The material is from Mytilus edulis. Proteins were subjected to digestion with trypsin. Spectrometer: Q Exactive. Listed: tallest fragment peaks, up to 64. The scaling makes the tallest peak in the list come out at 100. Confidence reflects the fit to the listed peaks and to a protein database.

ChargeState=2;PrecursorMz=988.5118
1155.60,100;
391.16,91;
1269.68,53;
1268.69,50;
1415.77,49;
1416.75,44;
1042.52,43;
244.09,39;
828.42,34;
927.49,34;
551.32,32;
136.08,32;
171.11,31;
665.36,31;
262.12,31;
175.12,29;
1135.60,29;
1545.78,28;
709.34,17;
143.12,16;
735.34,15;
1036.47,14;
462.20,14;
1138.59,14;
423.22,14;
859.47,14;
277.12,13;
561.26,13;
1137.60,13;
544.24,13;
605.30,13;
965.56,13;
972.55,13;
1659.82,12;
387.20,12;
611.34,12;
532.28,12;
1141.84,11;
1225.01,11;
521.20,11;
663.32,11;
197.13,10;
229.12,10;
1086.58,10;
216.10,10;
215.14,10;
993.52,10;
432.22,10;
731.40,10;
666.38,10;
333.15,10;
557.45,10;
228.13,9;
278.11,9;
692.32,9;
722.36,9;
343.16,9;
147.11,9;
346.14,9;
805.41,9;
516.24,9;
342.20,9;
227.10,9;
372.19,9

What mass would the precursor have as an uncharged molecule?
By the relation M = (m/z − 1.00728) × 2, M is 1975.009 Da.

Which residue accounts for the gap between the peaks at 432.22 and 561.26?
The spacing comes out at 129.04. That corresponds to glutamate (E), residue mass 129.04.

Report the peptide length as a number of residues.
16 amino acid residues.

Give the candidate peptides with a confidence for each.
VAFNEFILDVYNKFEK
Certainty: confident
Close rivals: none

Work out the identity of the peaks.
147.11 [y1], 423.22 [y3], 551.32 [y4], 665.36 [y5], 828.42 [y6], 927.49 [y7], 1042.52 [y8], 1155.60 [y9], 1268.69 [y10], 1415.77 [y11], 171.11 [b2], 432.22 [b4], 561.26 [b5], 1137.60 [y9-H2O], 544.24 [b5-NH3], 143.12 [a2], 216.10 [int(NE-CO)], 229.12 [int(LD)], 244.09 [int(NE)], 262.12 [int(FN)], 277.12 [int(EF)], 278.11 [int(YN)], 333.15 [int(AFN)], 342.20 [int(ILD)], 391.16 [int(FNE)], 462.20 [int(AFNE)], 136.08 [immonium Y], 1269.68 [y10+i]

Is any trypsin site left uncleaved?
1 left uncut: after K13.

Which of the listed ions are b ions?
b2, b4 and b5.